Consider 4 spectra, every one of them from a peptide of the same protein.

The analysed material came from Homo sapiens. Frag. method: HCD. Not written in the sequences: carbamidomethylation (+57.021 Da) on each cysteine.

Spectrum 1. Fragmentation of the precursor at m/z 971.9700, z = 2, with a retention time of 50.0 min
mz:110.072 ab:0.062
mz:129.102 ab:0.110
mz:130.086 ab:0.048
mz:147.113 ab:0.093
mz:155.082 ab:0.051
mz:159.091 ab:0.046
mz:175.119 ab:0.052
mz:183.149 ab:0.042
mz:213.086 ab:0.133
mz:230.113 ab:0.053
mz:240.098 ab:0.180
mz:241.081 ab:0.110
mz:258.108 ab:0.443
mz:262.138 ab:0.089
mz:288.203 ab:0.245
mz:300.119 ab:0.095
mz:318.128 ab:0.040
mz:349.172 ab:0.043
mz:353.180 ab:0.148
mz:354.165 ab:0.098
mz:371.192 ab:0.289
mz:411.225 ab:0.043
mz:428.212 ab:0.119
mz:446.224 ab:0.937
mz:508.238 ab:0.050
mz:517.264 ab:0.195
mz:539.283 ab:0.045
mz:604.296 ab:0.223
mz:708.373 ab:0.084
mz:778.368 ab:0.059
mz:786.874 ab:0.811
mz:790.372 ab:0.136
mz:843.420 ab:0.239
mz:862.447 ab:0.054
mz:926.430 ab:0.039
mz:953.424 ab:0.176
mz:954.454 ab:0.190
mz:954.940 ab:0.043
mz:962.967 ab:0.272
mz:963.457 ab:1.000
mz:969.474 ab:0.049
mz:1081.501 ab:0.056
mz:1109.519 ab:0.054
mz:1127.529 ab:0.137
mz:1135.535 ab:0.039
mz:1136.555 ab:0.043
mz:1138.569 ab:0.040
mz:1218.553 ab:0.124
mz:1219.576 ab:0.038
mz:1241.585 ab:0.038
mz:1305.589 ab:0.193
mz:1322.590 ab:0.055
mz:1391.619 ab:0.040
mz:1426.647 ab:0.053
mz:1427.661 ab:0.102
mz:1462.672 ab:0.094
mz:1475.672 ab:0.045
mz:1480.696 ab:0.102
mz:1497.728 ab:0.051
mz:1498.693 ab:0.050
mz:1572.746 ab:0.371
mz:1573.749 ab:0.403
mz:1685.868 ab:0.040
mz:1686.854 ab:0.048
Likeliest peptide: QELPGLSHQYWSAPSDK - 99%
Fragment assignments: 147.113 y1, 262.138 y2, 349.172 y3, 446.224 y4, 517.264 y5, 604.296 y6, 790.372 y7, 953.424 y8, 1081.501 y9, 1218.553 y10, 1305.589 y11, 1475.672 y13, 1572.746 y14, 786.874 y14²⁺, 843.420 y15²⁺, 258.108 b2, 371.192 b3, 862.447 b8, 1497.728 b13, 129.102 y1-H2O, 130.086 y1-NH3, 428.212 y4-H2O, 778.368 y14-NH3²⁺, 240.098 b2-H2O, 241.081 b2-NH3, 353.180 b3-H2O, 354.165 b3-NH3, 508.238 b5-NH3, 1135.535 b10-H2O, 1136.555 b10-NH3, 1480.696 b13-NH3, 230.113 a2, 962.967 precursor-H2O²⁺, 963.457 precursor-NH3²⁺, 155.082 PG internal, 300.119 PSD internal, 110.072 immonium H, 159.091 immonium W, 1573.749 y14 isotope

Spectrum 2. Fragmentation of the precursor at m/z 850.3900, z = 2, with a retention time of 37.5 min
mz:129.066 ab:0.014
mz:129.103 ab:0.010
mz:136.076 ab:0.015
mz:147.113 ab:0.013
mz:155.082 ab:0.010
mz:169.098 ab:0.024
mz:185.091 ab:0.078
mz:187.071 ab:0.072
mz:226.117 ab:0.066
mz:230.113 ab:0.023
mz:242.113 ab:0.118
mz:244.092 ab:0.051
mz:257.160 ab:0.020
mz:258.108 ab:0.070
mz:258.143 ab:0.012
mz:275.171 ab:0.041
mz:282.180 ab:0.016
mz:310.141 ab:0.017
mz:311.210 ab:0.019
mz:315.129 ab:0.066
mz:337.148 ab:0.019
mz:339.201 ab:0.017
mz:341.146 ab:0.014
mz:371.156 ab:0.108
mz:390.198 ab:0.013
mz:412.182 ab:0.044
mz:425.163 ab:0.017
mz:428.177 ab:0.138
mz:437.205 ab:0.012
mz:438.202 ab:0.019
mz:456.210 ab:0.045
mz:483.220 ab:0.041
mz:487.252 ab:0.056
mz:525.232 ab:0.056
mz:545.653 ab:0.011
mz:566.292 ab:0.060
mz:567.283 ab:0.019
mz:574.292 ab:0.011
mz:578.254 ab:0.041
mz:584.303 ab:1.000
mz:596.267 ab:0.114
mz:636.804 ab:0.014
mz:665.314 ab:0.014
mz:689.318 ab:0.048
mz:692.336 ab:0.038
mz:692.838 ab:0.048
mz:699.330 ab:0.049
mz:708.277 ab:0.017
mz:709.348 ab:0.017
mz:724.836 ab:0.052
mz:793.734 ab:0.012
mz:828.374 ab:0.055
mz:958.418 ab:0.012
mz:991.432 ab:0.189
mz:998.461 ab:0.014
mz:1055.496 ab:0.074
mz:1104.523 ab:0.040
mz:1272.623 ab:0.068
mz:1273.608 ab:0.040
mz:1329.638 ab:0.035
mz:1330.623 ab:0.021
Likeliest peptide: (ac)-AAGEGPALYEDPPDQK - 99%
Fragment assignments: 147.113 y1, 275.171 y2, 390.198 y3, 487.252 y4, 584.303 y5, 699.330 y6, 828.374 y7, 991.432 y8, 1104.523 y9, 1272.623 y11, 636.804 y11²⁺, 1329.638 y12, 665.314 y12²⁺, 185.091 b2, 242.113 b3, 371.156 b4, 428.177 b5, 525.232 b6, 596.267 b7, 709.348 b8, 129.103 y1-H2O, 257.160 y2-H2O, 258.143 y2-NH3, 566.292 y5-H2O, 567.283 y5-NH3, 578.254 b7-H2O, 129.066 AG internal, 155.082 GP internal, 169.098 PA internal, 187.071 GE internal, 226.117 GPA internal, 244.092 DQ internal, 258.108 AGE internal, 282.180 PAL internal, 310.141 DPP internal, 315.129 AGEG internal, 339.201 GPAL internal, 341.146 PDQ internal, 438.202 PPDQ internal, 689.318 PALYED internal, 136.076 immonium Y

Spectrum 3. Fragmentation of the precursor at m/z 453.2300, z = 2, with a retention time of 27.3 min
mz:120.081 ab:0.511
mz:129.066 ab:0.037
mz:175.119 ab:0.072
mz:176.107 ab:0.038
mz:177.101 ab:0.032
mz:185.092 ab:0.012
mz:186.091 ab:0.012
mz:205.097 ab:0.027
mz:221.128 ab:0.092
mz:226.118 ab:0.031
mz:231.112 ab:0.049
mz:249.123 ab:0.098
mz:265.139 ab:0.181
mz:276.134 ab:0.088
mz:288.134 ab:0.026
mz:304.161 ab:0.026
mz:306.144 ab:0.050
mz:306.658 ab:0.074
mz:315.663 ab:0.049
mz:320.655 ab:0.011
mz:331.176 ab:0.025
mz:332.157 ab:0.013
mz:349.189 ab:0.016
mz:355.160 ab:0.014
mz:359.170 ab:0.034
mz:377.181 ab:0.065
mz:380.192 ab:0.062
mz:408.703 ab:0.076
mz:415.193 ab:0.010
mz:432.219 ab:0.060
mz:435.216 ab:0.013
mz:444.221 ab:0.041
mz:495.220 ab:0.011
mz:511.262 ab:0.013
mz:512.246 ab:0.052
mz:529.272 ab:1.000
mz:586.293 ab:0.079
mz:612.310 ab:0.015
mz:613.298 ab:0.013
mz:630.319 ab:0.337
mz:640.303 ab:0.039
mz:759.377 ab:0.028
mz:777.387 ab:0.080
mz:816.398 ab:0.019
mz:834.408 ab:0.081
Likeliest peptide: AGFTPQER - 90%
Fragment assignments: 175.119 y1, 304.161 y2, 432.219 y3, 529.272 y4, 265.139 y4²⁺, 630.319 y5, 315.663 y5²⁺, 777.387 y6, 834.408 y7, 129.066 b2, 276.134 b3, 377.181 b4, 415.193 y3-NH3, 511.262 y4-H2O, 512.246 y4-NH3, 612.310 y5-H2O, 613.298 y5-NH3, 306.658 y5-H2O²⁺, 759.377 y6-H2O, 380.192 y6-H2O²⁺, 816.398 y7-H2O, 408.703 y7-H2O²⁺, 359.170 b4-H2O, 349.189 a4, 444.221 precursor-H2O²⁺, 177.101 GF-CO internal, 205.097 GF internal, 221.128 FT-CO internal, 226.118 PQ internal, 231.112 FT-H2O internal, 249.123 FT internal, 288.134 GFT-H2O internal, 306.144 GFT internal, 355.160 PQE internal, 120.081 immonium F

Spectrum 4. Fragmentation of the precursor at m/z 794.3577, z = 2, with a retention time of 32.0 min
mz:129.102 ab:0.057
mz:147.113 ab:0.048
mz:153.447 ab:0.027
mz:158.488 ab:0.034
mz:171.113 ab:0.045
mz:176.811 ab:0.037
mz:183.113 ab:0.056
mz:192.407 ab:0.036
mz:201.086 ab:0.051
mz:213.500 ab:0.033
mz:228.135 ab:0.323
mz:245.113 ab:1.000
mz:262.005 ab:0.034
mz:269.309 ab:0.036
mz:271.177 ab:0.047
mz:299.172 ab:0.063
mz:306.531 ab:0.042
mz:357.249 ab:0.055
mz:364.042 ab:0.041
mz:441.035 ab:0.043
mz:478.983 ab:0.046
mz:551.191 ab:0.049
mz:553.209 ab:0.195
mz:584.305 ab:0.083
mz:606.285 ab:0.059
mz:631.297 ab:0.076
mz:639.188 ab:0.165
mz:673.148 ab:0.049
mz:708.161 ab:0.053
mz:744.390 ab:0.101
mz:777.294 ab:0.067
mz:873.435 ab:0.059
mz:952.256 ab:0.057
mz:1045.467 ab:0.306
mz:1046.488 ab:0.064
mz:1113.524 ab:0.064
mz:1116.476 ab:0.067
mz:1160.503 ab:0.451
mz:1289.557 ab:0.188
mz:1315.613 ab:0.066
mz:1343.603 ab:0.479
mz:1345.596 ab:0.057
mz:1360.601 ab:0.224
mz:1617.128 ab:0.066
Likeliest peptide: GAVAEDGDELRTEPE - 99%
Fragment assignments: 245.113 y2, 631.297 y5, 744.390 y6, 873.435 y7, 1045.467 y9, 1160.503 y10, 1289.557 y11, 1360.601 y12, 228.135 b3, 299.172 b4, 1113.524 b11, 1343.603 b13, 271.177 a4, 1315.613 a13, 171.113 AV internal, 201.086 AE internal

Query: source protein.
DNA repair nuclease/redox regulator APEX1 (APEX1, P27695).

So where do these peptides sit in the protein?
GAVAEDGDELRTEPE (8-22), AAGEGPALYEDPPDQK (37-52), QELPGLSHQYWSAPSDK (109-125), AGFTPQER (230-237).

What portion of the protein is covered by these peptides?
18%, that is 56 of 318 residues.